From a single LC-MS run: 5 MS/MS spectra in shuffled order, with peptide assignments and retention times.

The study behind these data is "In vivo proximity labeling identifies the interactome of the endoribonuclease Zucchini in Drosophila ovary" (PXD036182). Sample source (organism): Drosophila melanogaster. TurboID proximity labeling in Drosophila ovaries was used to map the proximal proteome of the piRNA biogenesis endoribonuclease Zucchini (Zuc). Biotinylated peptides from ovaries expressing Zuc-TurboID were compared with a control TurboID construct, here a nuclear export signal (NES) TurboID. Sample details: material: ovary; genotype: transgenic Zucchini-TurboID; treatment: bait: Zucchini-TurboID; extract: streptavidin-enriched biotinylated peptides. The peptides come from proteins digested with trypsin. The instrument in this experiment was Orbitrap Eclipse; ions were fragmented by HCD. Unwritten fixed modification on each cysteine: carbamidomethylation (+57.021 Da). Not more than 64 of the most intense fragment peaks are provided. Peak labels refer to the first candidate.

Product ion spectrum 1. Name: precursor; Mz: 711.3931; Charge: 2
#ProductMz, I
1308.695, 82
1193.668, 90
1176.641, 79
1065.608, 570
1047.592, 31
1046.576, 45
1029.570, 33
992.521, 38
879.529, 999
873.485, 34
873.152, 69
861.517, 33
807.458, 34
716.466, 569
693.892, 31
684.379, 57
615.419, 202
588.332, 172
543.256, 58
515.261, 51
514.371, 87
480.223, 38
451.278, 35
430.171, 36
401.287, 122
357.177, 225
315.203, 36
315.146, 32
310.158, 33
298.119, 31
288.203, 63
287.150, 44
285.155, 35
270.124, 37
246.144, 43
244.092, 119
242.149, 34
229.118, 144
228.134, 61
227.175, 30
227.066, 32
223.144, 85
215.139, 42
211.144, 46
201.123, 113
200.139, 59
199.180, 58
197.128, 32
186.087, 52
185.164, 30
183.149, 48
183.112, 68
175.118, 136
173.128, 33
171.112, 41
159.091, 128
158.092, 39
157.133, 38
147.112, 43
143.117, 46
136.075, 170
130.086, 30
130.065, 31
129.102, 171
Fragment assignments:
* 175.118 = y1 +R
* 288.203 = y2 +L
* 401.287 = y3 +L
* 514.371 = y4 +I
* 615.419 = y5 +T
* 716.466 = y6 +T
* 879.529 = y7 +Y
* 1065.608 = y8 +W
* 1193.668 = y9 +Q
* 1308.695 = y10 +D
* 229.118 = b2 +LD
* 357.177 = b3 +Q
* 543.256 = b4 +W
* 158.092 = y1-NH3
* 861.517 = y7-H2O
* 1047.592 = y8-H2O
* 1176.641 = y9-NH3
* 588.332 = y9-H2O++
* 201.123 = a2
* 515.261 = a4
* 197.128 = internal TI-H2O
* 199.180 = internal IL-CO
* 215.139 = internal TI
* 227.175 = internal IL
* 244.092 = internal DQ
* 287.150 = internal QW-CO
* 315.146 = internal QW
* 430.171 = internal DQW
* 136.075 = imm Y
* 159.091 = imm W
Sequence: LDQWYTTILLR (confidence 0.99)
Elution time: 56.9 minutes

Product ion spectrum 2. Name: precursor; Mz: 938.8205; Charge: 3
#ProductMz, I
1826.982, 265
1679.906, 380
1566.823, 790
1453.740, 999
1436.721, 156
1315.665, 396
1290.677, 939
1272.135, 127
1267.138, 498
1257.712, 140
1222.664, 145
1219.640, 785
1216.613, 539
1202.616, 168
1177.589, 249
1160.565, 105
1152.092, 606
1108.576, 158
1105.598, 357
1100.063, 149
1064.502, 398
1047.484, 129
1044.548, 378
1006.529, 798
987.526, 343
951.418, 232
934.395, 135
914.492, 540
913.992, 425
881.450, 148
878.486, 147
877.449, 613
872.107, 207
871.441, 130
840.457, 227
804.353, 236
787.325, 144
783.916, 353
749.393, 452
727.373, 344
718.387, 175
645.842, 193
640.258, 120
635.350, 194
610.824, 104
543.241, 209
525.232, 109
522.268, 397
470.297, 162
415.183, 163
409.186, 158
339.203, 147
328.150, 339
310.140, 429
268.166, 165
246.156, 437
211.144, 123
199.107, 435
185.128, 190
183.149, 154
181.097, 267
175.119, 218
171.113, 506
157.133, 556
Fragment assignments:
* 175.119 = y1 +R
* 246.156 = y2 +A
* 522.268 = y4 +FE
* 635.350 = y5 +I
* 749.393 = y6 +N
* 1006.529 = y8 +EK
* 1105.598 = y9 +V
* 1219.640 = y10 +N
* 1290.677 = y11 +A
* 645.842 = y11++
* 1453.740 = y12 +Y
* 1566.823 = y13 +L
* 783.916 = y13++
* 1679.906 = y14 +I
* 840.457 = y14++
* 1826.982 = y15 +F
* 913.992 = y15++
* 987.526 = y16++ +F
* 1044.548 = y17++ +N
* 1108.576 = y18++ +Q
* 1152.092 = y19++ +S
* 1216.613 = y20++ +E
* 1267.138 = y21++ +T
* 1315.665 = y22++ +P
* 877.449 = y22+++
* 185.128 = b2 +AL
* 1202.616 = y10-NH3
* 1436.721 = y12-NH3
* 1100.063 = y18-NH3++
* 157.133 = a2
* 171.113 = internal PT-CO
* 181.097 = internal PT-H2O
* 183.149 = internal LP-CO
* 199.107 = internal PT
* 211.144 = internal LP
* 310.140 = internal PTE-H2O
* 328.150 = internal PTE
* 409.186 = internal NFF
* 415.183 = internal PTES
* 543.241 = internal PTESQ
* 914.492 = y15++ iso1
Sequence: ALPTESQNFFILYANVEKNIFEAR (confidence 0.99)
Elution time: 80.0 minutes

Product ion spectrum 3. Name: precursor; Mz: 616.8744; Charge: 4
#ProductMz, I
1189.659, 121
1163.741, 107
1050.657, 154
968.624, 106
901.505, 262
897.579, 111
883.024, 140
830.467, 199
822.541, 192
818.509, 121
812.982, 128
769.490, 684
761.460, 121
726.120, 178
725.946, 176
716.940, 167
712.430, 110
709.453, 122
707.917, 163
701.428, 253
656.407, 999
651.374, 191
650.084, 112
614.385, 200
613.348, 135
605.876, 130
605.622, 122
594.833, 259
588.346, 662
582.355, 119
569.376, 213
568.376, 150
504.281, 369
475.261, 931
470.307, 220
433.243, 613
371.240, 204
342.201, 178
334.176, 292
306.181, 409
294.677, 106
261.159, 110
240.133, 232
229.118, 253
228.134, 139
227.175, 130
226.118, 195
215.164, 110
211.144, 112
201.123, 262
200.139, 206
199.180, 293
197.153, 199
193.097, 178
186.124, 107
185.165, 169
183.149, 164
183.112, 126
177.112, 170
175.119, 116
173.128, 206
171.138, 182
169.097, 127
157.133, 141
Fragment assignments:
* 475.261 = y4
* 588.346 = y5 +L
* 294.677 = y5++
* 701.428 = y6 +L
* 830.467 = y7 +E
* 901.505 = y8 +A
* 594.833 = y11++ +SSI
* 651.374 = y12++ +I
* 707.917 = y13++ +I
* 812.982 = y15++ +PI
* 229.118 = b2 +LD
* 342.201 = b3 +L
* 712.430 = b6 +LKE
* 1050.657 = b9 +KPI
* 1163.741 = b10 +I
* 725.946 = b13++ +ISS
* 716.940 = b13-H2O++
* 201.123 = a2
Sequence: LDLLKEKPIIISSIAELLGDRK (confidence 0.99)
Elution time: 76.9 minutes

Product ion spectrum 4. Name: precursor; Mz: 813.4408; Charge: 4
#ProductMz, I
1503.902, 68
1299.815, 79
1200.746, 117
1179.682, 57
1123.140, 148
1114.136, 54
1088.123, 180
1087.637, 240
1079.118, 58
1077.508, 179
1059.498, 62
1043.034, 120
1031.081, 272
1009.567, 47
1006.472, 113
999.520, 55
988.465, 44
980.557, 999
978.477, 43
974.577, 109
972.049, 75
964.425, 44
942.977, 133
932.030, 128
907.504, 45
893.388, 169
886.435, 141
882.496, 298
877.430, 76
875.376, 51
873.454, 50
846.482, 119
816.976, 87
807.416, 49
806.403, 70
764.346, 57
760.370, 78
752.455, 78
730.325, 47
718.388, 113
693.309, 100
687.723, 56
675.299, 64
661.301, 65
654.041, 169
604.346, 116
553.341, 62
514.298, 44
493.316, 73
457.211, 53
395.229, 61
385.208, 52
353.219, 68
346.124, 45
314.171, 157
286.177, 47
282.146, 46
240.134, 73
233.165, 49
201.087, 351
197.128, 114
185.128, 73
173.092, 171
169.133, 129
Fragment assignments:
* 197.128 = y3++ +FVK
* 604.346 = y5 +PN
* 718.388 = y6 +N
* 846.482 = y7 +K
* 974.577 = y8 +K
* 1200.746 = y10 +IL
* 1299.815 = y11 +V
* 1503.902 = y13 +GF
* 752.455 = y13++
* 816.976 = y14++ +E
* 882.496 = y15++ +M
* 932.030 = y16++ +V
* 980.557 = y17++ +P
* 654.041 = y17+++
* 1031.081 = y18++ +T
* 687.723 = y18+++
* 1123.140 = y20++ +AL
* 1179.682 = y21++ +L
* 201.087 = b2 +AE
* 314.171 = b3 +L
* 385.208 = b4 +A
* 730.325 = b7 +TDE
* 893.388 = b8 +Y
* 1006.472 = b9 +L
* 1077.508 = b10 +A
* 972.049 = y17-NH3++
* 1079.118 = y19-NH3++
* 1114.136 = y20-H2O++
* 875.376 = b8-H2O
* 988.465 = b9-H2O
* 1059.498 = b10-H2O
* 173.092 = a2
* 286.177 = a3
* 978.477 = a9
* 185.128 = internal LA
* 346.124 = internal TDE
* 457.211 = internal PVME
* 661.301 = internal PVMEGF
Sequence: AELATDEYLALTPVMEGFVILKKNPNFVK (confidence 0.99)
Elution time: 78.1 minutes

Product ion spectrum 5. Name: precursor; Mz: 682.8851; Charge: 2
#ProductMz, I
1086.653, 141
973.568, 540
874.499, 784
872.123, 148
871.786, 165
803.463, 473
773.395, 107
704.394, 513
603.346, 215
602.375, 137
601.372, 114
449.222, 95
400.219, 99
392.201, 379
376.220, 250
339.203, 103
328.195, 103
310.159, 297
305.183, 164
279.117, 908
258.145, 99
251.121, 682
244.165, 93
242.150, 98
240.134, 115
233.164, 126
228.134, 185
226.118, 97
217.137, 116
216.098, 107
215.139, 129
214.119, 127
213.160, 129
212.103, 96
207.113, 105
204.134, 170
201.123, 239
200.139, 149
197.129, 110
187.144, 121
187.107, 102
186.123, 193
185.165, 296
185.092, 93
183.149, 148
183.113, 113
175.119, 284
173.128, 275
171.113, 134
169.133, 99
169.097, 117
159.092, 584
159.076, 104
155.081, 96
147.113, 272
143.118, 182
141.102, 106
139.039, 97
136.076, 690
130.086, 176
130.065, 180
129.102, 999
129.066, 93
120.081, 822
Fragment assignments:
* 147.113 = y1 +K
* 204.134 = y2 +G
* 305.183 = y3 +T
* 376.220 = y4 +A
* 603.346 = y7 +GGI
* 704.394 = y8 +T
* 803.463 = y9 +V
* 874.499 = y10 +A
* 973.568 = y11 +V
* 1086.653 = y12 +I
* 279.117 = b2 +MF
* 392.201 = b3 +I
* 129.102 = y1-H2O
* 130.086 = y1-NH3
* 186.123 = y2-H2O
* 187.107 = y2-NH3
* 251.121 = a2
* 143.118 = internal VA-CO
* 159.076 = internal TG
* 171.113 = internal VA
* 173.128 = internal VT-CO
* 183.113 = internal VT-H2O
* 185.165 = internal IV-CO
* 201.123 = internal VT
* 213.160 = internal IV
* 216.098 = internal TGG
* 228.134 = internal GGI
* 240.134 = internal VTG-H2O
* 242.150 = internal GIA
* 258.145 = internal VTG
* 120.081 = imm F
Sequence: MFIVAVTGGIATGK (confidence 0.99)
Elution time: 45.5 minutes